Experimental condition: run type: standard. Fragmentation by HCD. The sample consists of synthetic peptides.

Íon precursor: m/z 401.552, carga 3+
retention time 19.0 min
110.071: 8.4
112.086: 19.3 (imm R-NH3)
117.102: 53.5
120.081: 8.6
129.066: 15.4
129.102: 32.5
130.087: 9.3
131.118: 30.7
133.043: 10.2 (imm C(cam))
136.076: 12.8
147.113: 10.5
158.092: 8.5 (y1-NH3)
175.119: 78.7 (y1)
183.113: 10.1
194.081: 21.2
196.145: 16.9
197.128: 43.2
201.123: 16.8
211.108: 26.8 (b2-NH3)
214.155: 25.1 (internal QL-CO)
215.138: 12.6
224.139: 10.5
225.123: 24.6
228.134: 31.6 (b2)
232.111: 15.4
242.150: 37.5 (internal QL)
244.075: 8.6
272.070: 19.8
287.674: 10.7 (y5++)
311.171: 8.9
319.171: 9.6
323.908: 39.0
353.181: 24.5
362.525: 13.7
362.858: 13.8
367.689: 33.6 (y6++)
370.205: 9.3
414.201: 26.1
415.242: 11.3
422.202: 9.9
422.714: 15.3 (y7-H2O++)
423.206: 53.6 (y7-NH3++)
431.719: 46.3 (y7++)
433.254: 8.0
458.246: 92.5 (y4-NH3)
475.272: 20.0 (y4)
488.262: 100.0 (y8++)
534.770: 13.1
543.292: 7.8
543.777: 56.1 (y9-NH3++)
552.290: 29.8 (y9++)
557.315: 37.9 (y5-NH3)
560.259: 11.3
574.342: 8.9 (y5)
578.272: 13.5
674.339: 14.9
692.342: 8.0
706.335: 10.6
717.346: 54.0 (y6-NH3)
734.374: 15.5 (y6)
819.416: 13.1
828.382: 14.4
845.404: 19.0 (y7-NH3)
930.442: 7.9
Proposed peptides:
1) VQLQC[Carbamidomethyl]VGSRR - 0.99
Modified residues: carbamidomethylation on C5
Formula: C48H87N19O15S
Calculated monoisotopic mass: 1201.6350 Da
Neutral mass: 1201.634 Da
Order not shown by the fragments: G7-R9